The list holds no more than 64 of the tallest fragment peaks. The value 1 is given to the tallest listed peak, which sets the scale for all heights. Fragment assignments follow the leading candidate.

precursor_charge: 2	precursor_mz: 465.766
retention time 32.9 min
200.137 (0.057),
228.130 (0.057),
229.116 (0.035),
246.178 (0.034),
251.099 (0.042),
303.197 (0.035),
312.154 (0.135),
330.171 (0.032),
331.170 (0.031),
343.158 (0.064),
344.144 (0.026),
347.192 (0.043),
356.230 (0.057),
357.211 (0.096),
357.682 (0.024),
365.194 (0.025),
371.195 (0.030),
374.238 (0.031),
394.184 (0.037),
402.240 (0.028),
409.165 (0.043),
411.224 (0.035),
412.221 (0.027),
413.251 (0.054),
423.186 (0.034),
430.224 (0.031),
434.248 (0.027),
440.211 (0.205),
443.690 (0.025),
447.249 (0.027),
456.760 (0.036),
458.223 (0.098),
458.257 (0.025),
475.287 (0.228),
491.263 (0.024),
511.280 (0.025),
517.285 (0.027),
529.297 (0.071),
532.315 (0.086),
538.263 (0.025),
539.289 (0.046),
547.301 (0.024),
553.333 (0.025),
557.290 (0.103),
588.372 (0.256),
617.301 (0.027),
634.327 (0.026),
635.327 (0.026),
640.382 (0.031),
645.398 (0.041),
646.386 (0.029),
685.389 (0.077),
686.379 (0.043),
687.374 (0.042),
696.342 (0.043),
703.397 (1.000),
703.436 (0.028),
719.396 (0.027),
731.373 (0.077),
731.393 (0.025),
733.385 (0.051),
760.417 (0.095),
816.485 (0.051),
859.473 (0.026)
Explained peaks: 200.137 is a2, 229.116 is internal ID, 246.178 is y2, 343.158 is b3, 356.230 is y3-H2O, 357.211 is y3-NH3, 374.238 is y3, 456.760 is prec-H2O^2+, 458.223 is internal DLTQ, 458.257 is y4-NH3, 475.287 is y4, 529.297 is a5, 539.289 is b5-H2O, 557.290 is b5, 588.372 is y5, 685.389 is y6-H2O, 686.379 is y6-NH3, 703.397 is y6, 816.485 is y7
Rank 1: [+57.0215]-GIDLTQVK - 0.75
Observed mass: 929.517 Da

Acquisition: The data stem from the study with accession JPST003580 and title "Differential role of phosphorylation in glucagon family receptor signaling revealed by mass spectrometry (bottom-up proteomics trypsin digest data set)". Species: Homo sapiens. Recorded for this sample: strain: FreeStyle 293-F; material: cells; treatment: glucagon (1-29); dose: 1 µM; time: 10 min. The peptides result from digestion with trypsin.